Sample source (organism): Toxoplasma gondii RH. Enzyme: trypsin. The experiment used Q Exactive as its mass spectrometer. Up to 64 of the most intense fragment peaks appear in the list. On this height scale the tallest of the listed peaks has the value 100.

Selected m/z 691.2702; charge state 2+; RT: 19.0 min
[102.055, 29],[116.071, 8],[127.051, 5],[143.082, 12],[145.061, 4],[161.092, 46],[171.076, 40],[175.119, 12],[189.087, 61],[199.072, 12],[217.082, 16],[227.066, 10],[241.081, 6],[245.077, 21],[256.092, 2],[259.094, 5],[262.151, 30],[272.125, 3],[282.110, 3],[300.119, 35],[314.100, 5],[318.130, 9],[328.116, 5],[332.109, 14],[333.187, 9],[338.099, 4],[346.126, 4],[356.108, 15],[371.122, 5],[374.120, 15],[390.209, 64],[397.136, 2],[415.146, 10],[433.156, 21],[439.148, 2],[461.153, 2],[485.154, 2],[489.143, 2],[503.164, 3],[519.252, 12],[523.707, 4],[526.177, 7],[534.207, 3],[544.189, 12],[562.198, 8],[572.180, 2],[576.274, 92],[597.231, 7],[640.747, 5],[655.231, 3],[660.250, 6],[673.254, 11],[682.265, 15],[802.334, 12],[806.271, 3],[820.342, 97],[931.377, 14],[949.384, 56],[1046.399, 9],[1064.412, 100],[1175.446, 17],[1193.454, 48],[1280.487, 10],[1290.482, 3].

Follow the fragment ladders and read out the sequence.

The 2+ precursor at m/z 691.2702 corresponds to a neutral mass of 1380.526 Da.

The y series is read from the C-terminus and starts from water plus a proton (19.018):
y1 175.119: +156.101 = R
y2 262.151: +87.032 = S
y3 333.187: +71.036 = A
y4 390.209: +57.022 = G
y5 519.252: +129.043 = E
y6 576.274: +57.022 = G
y8 820.342: +244.068 = a gap that may be D + E (this step gives no order)
y9 949.384: +129.042 = E
y10 1064.412: +115.028 = D
y11 1193.454: +129.042 = E
y12 1280.487: +87.033 = S
Intact peptide (MH+) less the final y ion: 101.05 = T

For the b series, read from the N-terminus and start from a proton (1.007):
b2 189.087: +188.080 = a gap that may be G + M, or S + T (this step gives no order)
b3 318.130: +129.043 = E
b4 433.156: +115.026 = D
b5 562.198: +129.042 = E
b7 806.271: +244.073 = a gap that may be D + E, or M(+15.99) + P (this step gives no order)

These steps get as far as TSEDE<gap 244.073>GEGASR, leaving the gaps open.

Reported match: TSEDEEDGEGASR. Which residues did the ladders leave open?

244.073 = ED (calculated 244.070)
Whole peptide: calculated 1380.528 Da, measured 1380.526.

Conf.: 99%
Peak labels: 175.119 = y1, 262.151 = y2, 333.187 = y3, 390.209 = y4, 519.252 = y5, 576.274 = y6, 820.342 = y8, 949.384 = y9, 1064.412 = y10, 1193.454 = y11, 597.231 = y11++, 1280.487 = y12, 640.747 = y12++, 189.087 = b2, 318.130 = b3, 433.156 = b4, 562.198 = b5, 806.271 = b7, 802.334 = y8-H2O, 931.377 = y9-H2O, 1046.399 = y10-H2O, 523.707 = y10-H2O++, 1175.446 = y11-H2O, 171.076 = b2-H2O, 300.119 = b3-H2O, 415.146 = b4-H2O, 544.189 = b5-H2O, 161.092 = a2, 534.207 = a5, 682.265 = precursor-H2O++, 199.072 = internal SE-H2O, 217.082 = internal SE, 227.066 = internal ED-H2O, 241.081 = internal EE-H2O, 245.077 = internal ED, 259.094 = internal EE, 314.100 = internal SED-H2O, 332.109 = internal SED, 356.108 = internal EDE-H2O, 374.120 = internal EDE, 461.153 = internal SEDE, 489.143 = internal DEED, 503.164 = internal EDEE, 102.055 = E immonium